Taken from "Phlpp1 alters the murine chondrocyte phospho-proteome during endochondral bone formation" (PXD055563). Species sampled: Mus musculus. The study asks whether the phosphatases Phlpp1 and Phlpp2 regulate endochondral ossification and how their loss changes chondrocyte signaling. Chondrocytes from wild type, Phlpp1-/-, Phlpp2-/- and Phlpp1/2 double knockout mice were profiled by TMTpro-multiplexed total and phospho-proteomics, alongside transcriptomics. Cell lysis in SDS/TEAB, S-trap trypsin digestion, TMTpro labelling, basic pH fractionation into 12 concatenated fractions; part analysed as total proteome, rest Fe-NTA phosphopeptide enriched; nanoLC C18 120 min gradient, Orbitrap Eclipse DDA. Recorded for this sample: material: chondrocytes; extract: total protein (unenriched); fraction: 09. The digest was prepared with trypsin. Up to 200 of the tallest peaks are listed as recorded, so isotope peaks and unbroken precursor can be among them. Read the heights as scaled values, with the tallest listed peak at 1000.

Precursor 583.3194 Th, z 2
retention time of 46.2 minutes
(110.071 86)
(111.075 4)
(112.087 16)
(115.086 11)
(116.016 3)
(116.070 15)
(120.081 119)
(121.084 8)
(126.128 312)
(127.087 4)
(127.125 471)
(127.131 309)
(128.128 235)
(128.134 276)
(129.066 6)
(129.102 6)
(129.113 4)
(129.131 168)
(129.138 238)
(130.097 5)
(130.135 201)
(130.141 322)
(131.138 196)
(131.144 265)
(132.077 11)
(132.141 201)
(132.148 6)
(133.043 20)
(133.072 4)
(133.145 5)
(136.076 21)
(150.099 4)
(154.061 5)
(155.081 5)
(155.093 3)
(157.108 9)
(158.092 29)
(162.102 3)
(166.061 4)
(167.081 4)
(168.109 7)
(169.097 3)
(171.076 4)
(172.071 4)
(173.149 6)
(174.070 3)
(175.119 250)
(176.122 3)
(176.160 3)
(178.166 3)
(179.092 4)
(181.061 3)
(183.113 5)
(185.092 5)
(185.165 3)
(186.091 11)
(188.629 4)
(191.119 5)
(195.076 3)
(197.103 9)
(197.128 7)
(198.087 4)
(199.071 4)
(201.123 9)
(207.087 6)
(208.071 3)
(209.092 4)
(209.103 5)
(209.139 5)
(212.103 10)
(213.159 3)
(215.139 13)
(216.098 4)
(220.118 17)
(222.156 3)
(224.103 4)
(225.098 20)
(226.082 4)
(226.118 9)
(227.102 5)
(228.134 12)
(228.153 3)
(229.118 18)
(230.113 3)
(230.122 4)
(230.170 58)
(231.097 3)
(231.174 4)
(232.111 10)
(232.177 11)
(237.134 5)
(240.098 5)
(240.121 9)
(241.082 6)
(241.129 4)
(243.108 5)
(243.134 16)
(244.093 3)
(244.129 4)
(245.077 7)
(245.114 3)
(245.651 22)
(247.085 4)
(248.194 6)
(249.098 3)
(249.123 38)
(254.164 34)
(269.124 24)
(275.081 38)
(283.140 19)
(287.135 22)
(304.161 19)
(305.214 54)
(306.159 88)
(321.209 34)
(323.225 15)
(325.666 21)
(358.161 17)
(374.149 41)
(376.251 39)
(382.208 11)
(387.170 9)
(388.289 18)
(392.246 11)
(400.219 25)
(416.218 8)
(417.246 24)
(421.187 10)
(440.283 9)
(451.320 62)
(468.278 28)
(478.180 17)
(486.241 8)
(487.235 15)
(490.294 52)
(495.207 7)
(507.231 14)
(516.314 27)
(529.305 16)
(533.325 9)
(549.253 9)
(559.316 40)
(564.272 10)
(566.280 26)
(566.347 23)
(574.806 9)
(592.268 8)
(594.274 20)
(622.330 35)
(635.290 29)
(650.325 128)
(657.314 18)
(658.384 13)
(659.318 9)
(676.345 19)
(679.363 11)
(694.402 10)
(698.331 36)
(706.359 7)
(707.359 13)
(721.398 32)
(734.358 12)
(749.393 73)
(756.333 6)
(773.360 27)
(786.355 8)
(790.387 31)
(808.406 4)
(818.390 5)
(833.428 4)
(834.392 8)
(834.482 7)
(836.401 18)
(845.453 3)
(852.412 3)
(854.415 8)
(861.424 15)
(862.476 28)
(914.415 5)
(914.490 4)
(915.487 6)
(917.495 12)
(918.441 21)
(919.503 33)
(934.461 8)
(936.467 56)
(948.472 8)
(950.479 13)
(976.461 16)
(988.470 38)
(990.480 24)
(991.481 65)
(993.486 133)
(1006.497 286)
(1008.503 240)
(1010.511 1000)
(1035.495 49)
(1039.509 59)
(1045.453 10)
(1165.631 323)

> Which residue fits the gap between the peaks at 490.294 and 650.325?
The spacing comes out at 160.031. That corresponds to cysteine (C) with carbamidomethylation, residue mass 160.031.

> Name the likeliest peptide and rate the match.
(tmtpro)-ANC(cam)VLER (99%)

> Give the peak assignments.
112.087 immonium R-NH3, 126.128 reporter ion, 127.125 reporter ion, 127.131 reporter ion, 128.128 reporter ion, 128.134 reporter ion, 129.113 immonium R, 129.131 reporter ion, 129.138 reporter ion, 130.135 reporter ion, 130.141 reporter ion, 131.138 reporter ion, 131.144 reporter ion, 132.141 reporter ion, 132.148 reporter ion, 133.043 immonium C(cam), 133.145 reporter ion, 157.108 y1-H2O, 158.092 y1-NH3, 175.119 y1, 176.122 y1 M+1, 287.135 y2-NH3, 304.161 y2, 305.214 intact tag, 376.251 b1, 400.219 y3-NH3, 417.246 y3, 490.294 b2, 516.314 y4, 574.806 parent-NH3++, 622.330 a3, 650.325 b3, 659.318 y5-NH3, 676.345 y5, 721.398 a4, 749.393 b4, 773.360 y6-NH3, 790.387 y6, 834.482 a5, 845.453 b5-NH3, 862.476 b5, 1165.631 parent

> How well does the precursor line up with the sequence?
Theory gives m/z 583.3196; the error is then -0.3 ppm.

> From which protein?
Cartilage oligomeric matrix protein (Comp, Q9R0G6), residues 239 to 245; number of other genes with the same peptide: 1.